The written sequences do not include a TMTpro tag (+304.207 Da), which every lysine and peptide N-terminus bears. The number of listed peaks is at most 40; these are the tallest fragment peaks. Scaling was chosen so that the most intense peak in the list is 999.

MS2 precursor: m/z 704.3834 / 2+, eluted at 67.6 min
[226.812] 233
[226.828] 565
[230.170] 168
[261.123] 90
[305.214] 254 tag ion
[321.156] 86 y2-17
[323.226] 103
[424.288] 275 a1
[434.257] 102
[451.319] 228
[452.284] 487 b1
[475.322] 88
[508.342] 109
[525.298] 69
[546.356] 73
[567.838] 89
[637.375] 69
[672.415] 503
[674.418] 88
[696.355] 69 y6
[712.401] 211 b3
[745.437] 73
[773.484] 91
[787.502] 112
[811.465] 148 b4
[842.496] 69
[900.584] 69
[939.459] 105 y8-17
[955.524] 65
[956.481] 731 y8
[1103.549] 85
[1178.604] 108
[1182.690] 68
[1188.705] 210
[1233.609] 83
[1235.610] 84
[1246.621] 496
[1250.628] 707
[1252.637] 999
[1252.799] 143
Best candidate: FPYVGTTYR (good, 90%)
Mods: only the fixed ones
Formula: C61[13C]7H99N13[15N]2O17
Theoretical neutral mass: 1406.7519 Da
Explained intensity: 28%
Bonds covered: 3 of 8
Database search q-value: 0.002
Stretches of unproven order: P2-Y3, G5-R9

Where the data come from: The enzyme used for digestion was trypsin. The instrument in this experiment was Orbitrap Fusion Lumos.